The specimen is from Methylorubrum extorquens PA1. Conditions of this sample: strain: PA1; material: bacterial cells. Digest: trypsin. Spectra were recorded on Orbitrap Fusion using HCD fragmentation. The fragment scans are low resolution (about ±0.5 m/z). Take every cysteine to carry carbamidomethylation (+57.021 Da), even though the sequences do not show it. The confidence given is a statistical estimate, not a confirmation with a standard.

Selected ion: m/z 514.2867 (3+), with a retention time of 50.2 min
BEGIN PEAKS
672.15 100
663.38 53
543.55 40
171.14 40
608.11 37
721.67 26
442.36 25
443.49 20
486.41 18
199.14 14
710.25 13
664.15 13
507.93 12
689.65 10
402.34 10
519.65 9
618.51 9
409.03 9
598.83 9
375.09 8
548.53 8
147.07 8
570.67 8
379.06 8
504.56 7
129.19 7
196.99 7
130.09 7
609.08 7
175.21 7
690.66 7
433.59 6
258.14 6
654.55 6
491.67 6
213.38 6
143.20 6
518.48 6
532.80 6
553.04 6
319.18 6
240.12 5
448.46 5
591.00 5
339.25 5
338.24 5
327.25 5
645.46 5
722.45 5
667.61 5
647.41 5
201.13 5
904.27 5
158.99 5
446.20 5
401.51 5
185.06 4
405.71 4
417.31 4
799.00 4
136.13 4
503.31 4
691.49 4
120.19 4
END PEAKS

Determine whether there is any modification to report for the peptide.
No modifications to list.

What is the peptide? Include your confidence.
VVQEAEEAAAVLRR
Probability correct: 99%

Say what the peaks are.
672.15,y12(2+)
543.55,y10(2+) or y4
171.14,a2
608.11,y11(2+)
721.67,y13(2+)
199.14,b2
507.93,y9(2+)
598.83,y11-H2O(2+)
175.21,y1
327.25,b3

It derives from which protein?
non-specific serine/threonine protein kinase (TK0001_1349, A0A2N9AKQ6), residues 501 to 514 (shared; other genes: 1).

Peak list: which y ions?
y1, y9, y11, y12 and y13.

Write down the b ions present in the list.
b2 and b3.

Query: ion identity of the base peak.
It is y12(2+) at m/z 672.15: the last 12 residues (QEAEEAAAVLRR), charge 2+.